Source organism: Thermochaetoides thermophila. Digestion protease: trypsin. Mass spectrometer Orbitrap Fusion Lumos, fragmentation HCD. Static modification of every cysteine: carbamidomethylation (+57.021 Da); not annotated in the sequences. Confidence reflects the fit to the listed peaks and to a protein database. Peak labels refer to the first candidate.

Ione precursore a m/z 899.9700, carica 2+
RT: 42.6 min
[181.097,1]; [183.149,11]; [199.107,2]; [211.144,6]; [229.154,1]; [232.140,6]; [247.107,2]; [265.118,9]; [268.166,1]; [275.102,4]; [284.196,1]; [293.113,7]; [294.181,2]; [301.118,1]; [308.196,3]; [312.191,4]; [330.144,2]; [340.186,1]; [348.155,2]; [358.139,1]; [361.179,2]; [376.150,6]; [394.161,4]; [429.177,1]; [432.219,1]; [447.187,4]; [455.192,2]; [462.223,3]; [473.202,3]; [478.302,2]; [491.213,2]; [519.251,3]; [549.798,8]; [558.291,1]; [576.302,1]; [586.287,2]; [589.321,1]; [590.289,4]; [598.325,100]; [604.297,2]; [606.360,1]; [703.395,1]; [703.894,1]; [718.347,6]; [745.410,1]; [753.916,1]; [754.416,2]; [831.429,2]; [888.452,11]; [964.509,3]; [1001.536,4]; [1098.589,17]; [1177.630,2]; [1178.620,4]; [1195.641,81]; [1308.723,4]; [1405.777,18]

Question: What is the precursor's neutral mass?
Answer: The expression (m/z − 1.00728) × 2 evaluates to 1797.925 Da.

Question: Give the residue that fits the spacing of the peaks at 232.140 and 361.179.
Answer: A gap of 129.039 fits glutamate (E), residue mass 129.043.

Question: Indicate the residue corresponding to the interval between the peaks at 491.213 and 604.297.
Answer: They sit 113.084 apart, and that matches leucine or isoleucine (L/I) (residue mass 113.084).

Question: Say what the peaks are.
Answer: 232.140: y2, 361.179: y3, 432.219: y4, 519.251: y5, 590.289: y6, 718.347: y7, 831.429: y8, 888.452: y9, 1001.536: y10, 1098.589: y11, 549.798: y11 2+, 1195.641: y12, 598.325: y12 2+, 1308.723: y13, 1405.777: y14, 703.395: y14 2+, 753.916: y15 2+, 293.113: b2, 394.161: b3, 491.213: b4, 604.297: b5, 1177.630: y12-H2O, 1178.620: y12-NH3, 589.321: y12-H2O 2+, 745.410: y15-NH3 2+, 275.102: b2-H2O, 376.150: b3-H2O, 473.202: b4-H2O, 586.287: b5-H2O, 265.118: a2, 576.302: a5, 181.097: int. TP-H2O, 183.149: int. PL-CO, 199.107: int. TP, 211.144: int. PL, 268.166: int. PLG, 284.196: int. LGI, 294.181: int. TPL-H2O, 308.196: int. PLP, 312.191: int. TPL, 478.302: int. PPLGI, 606.360: int. PPLGIQ, 703.894: y14 2+ M+1, 754.416: y15 2+ M+1

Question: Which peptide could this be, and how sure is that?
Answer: EYTPLPPLGIQASAEGR
Match confidence: 0.99

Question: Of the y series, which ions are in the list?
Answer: y2, y3, y4, y5, y6, y7, y8, y9, y10, y11, y12, y13, y14 and y15.